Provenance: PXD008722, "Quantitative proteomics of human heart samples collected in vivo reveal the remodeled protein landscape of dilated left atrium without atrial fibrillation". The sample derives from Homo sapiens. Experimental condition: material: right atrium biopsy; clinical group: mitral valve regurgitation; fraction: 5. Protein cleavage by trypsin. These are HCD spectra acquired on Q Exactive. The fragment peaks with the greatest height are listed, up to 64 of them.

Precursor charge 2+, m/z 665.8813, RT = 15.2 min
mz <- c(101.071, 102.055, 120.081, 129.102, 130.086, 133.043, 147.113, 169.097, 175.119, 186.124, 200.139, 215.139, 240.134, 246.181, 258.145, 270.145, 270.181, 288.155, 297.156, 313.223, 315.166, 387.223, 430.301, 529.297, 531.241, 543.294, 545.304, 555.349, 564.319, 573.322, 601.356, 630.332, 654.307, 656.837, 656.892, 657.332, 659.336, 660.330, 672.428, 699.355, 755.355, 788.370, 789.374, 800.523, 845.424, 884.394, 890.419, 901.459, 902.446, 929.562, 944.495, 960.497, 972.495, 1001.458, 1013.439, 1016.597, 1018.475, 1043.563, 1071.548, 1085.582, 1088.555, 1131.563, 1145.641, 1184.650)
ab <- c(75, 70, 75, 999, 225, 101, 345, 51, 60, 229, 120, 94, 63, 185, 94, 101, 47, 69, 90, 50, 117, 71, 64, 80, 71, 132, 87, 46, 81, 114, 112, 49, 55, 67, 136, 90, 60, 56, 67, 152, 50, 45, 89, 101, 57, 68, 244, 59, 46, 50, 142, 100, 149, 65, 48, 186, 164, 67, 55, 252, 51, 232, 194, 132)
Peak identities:
* 147.113 = y1
* 246.181 = y2
* 430.301 = y4
* 672.428 = y6
* 800.523 = y7
* 929.562 = y8
* 1016.597 = y9
* 1145.641 = y10
* 573.322 = y10(2+)
* 186.124 = b2
* 315.166 = b3
* 531.241 = b5
* 659.336 = b6
* 788.370 = b7
* 901.459 = b8
* 972.495 = b9
* 1085.582 = b10
* 543.294 = b10(2+)
* 1184.650 = b11
* 129.102 = y1-H2O
* 130.086 = y1-NH3
* 564.319 = y10-H2O(2+)
* 169.097 = b2-NH3
* 297.156 = b3-H2O
* 240.134 = int. KE-H2O
* 258.145 = int. KE
* 102.055 = imm. E
Likeliest peptide: GKESEKELALVK (99%)
Elemental formula: C58H103N15O20
Theoretical neutral mass: 1329.7504 Da
Precursor error: -1.8 ppm
Backbone bonds with an ion: 10 of 11
Taxon: Homo sapiens